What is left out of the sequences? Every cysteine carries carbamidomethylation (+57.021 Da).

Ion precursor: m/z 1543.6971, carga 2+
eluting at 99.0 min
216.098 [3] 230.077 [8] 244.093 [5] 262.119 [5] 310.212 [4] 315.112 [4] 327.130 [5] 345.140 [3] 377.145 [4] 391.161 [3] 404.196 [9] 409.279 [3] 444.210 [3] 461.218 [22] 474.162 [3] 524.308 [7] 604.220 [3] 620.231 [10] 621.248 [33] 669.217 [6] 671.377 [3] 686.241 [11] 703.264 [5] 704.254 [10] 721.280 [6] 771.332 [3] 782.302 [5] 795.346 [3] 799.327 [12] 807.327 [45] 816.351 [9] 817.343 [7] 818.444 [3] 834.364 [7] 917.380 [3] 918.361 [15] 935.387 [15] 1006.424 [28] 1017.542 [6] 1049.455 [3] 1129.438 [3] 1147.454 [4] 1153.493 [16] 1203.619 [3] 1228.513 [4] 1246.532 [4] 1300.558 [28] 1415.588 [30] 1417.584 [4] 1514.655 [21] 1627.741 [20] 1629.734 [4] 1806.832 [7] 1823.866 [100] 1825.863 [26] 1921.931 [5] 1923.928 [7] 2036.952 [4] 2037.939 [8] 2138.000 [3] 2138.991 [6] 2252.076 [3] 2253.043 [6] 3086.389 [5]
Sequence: DNFNETLNTDVPVLVDFFAQWCGPCK
P(correct): 90%
Chemical formula: C138H200N34O43S2 | Precursor error: -5.0 ppm | Intensity explained: 81% | Bond coverage: 19 of 25 | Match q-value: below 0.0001 | Precursor neutral mass: 3085.380 Da
Ions assigned:
* 404.196 = y3
* 461.218 = y4
* 621.248 = y5
* 807.327 = y6
* 935.387 = y7
* 1006.424 = y8
* 1153.493 = y9
* 1300.558 = y10
* 1415.588 = y11
* 1514.655 = y12
* 1627.741 = y13
* 1823.866 = y15
* 2138.991 = y18
* 2253.043 = y19
* 230.077 = b2
* 377.145 = b3
* 620.231 = b5
* 721.280 = b6
* 834.364 = b7
* 1049.455 = b9
* 604.220 = y5-NH3
* 918.361 = y7-NH3
* 1806.832 = y15-NH3
* 474.162 = b4-NH3
* 703.264 = b6-H2O
* 704.254 = b6-NH3
* 816.351 = b7-H2O
* 817.343 = b7-NH3
* 1147.454 = b10-NH3
* 1246.532 = b11-NH3
* 3086.389 = parent
* 216.098 = NT internal
* 244.093 = NE internal
* 262.119 = NF internal
* 310.212 = PVL internal
* 315.112 = CGP internal
* 327.130 = NET-H2O internal
* 345.140 = NET internal
* 391.161 = FNE internal
* 409.279 = VPVL internal
* 444.210 = LNTD internal
* 524.308 = PVLVD internal
* 671.377 = PVLVDF internal

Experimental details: Sample details: organism: Treponema phagedenis; material: cell pellet. Proteins were proteolysed with trypsin. Acquired on Q Exactive.